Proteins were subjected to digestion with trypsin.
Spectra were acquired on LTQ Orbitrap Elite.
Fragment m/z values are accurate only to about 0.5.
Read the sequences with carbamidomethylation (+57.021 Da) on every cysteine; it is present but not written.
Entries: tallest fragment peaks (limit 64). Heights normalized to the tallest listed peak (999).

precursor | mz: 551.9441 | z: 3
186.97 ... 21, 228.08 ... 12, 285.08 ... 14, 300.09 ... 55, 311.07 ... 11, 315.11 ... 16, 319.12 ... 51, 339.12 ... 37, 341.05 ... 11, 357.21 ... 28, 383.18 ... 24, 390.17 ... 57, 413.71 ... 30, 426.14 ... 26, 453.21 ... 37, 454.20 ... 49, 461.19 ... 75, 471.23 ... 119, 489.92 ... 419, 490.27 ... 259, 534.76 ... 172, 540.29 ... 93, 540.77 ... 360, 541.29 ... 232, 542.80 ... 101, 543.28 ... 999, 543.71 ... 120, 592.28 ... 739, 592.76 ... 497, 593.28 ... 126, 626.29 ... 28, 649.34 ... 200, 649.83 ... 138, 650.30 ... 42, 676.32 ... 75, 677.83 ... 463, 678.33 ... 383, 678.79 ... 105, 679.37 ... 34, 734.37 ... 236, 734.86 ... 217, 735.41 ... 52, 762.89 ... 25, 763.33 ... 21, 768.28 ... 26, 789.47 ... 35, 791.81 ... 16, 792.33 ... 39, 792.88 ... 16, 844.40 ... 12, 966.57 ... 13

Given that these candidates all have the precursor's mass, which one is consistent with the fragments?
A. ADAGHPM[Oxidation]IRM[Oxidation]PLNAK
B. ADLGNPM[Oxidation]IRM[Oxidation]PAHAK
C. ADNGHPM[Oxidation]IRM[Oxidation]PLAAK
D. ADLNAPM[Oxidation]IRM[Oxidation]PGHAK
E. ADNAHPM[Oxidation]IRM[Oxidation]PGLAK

B, sequence ADLGNPM[Oxidation]IRM[Oxidation]PAHAK.

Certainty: 98%
Fragment ions: b2 = 186.97 | b3 = 300.09 | b4-H2O = 339.12 | b4 = 357.21 | y7^2+ = 413.71 | y4 = 426.14 | b5-H2O = 453.21 | b5-NH3 = 454.20 | b5 = 471.23 | y13^3+ = 489.92 | a6 = 540.29 | y9^2+ = 543.71 | y10^2+ = 592.28 | y11^2+ = 649.34 | y12^2+ = 677.83 | y13^2+ = 734.37